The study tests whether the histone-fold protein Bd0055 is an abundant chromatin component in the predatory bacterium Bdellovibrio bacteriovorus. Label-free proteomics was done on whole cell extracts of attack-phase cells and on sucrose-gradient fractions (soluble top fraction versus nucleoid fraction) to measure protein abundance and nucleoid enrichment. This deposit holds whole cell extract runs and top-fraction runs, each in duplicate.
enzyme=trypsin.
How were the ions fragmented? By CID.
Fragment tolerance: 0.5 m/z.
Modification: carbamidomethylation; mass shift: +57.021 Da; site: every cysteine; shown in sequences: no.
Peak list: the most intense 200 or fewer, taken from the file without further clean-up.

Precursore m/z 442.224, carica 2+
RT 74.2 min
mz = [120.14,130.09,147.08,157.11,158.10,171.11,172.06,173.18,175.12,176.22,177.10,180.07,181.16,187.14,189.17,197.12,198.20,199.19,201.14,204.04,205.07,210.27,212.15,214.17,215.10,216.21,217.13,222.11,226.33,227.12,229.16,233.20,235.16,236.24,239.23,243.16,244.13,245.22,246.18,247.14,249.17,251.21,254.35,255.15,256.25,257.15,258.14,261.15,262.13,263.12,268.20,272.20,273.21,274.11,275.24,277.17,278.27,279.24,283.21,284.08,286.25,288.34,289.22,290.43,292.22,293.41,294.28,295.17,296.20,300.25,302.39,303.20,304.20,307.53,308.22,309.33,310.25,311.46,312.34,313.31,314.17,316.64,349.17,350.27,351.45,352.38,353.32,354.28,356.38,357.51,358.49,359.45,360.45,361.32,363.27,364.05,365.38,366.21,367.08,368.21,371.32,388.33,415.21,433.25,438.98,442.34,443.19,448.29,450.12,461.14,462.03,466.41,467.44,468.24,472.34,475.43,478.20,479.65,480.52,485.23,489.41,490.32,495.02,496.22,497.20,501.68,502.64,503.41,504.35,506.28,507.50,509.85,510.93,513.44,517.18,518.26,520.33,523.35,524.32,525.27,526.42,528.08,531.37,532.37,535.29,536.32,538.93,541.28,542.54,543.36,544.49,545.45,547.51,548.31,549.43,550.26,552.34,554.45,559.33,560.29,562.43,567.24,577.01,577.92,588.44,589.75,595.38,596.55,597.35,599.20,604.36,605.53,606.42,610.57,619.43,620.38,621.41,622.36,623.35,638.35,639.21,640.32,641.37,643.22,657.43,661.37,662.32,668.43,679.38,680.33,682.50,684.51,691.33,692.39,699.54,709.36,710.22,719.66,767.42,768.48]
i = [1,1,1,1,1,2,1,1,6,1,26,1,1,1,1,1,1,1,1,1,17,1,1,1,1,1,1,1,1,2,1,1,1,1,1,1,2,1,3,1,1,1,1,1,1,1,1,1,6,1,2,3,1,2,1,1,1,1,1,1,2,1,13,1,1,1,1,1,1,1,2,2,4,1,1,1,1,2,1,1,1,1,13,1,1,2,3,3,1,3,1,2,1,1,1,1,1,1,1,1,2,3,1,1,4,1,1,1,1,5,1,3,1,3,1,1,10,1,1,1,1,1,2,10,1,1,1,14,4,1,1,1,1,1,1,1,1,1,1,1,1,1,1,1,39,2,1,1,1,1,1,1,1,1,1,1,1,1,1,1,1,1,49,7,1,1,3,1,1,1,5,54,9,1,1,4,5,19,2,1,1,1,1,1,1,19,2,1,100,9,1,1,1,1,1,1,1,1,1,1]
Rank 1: GFGSFVNR
Reliability: high
Chemical formula: C40H58N12O11; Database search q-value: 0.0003; Precursor neutral mass: 882.433 Da; Order taken from the database: G1-F2
Fragment matches:
m/z 175.12: y1
m/z 177.10: a2
m/z 205.07: b2
m/z 262.13: b3
m/z 268.20: y4^2
m/z 272.20: y2-NH3
m/z 289.22: y2
m/z 349.17: b4
m/z 350.27: b4 iso1
m/z 388.33: y3
m/z 468.24: a5
m/z 478.20: b5-H2O
m/z 496.22: b5
m/z 497.20: b5 iso1
m/z 535.29: y4
m/z 536.32: y4 iso1
m/z 595.38: b6
m/z 596.55: b6 iso1
m/z 604.36: y5-H2O
m/z 622.36: y5
m/z 623.35: y5 iso1
m/z 661.37: y6-H2O
m/z 662.32: y6-H2O iso1
m/z 679.38: y6
m/z 680.33: y6 iso1